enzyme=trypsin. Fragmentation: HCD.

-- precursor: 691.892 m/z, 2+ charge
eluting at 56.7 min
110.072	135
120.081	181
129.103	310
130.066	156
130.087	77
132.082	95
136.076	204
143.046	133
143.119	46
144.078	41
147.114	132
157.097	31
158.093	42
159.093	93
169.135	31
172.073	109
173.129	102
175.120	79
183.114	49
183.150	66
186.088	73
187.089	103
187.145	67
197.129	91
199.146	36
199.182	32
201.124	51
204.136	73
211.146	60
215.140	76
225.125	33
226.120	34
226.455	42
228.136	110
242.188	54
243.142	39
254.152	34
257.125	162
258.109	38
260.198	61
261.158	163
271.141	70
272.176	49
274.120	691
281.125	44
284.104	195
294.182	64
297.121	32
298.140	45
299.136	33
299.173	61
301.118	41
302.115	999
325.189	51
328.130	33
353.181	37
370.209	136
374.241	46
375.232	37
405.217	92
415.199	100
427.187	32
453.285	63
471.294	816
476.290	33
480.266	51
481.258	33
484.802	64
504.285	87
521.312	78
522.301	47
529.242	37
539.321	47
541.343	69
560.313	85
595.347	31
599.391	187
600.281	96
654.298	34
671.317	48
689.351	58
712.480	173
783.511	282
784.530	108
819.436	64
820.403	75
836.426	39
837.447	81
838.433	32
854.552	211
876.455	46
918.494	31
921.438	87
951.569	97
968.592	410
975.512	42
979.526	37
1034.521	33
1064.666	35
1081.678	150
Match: DWLNAALKPLGGK
Match confidence: 0.99
Not ruled out: none
Modified residues: none
Elemental formula: C64H103N17O17
Monoisotopic mass: 1381.7718 Da
Backbone bonds with an ion: 11 of 12
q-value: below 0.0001
Precursor neutral mass: 1381.769 Da
Residues the ladder does not order: D1-W2
Interpreted peaks:
ion	m/z
y1-H2O	129.10
y1-NH3	130.09
y1	147.11
internal NA-CO	158.09
Imm-W	159.09
internal PL-CO	183.15
internal NA	186.09
y2	204.14
internal PL	211.15
internal LN	228.14
internal LK	242.19
internal NAA	257.13
y3	261.16
a2	274.12
b2-H2O	284.10
internal LNA	299.17
b2	302.12
internal PLGG	325.19
internal LNAA	370.21
y4	374.24
b3	415.20
y5	471.29
y10-NH3 2+	476.29
y10 2+	484.80
b4	529.24
y11 2+	541.34
y6	599.39
b5	600.28
b6-NH3	654.30
b6	671.32
y7	712.48
y8	783.51
y9	854.55
y10-NH3	951.57
y10	968.59
y11	1081.68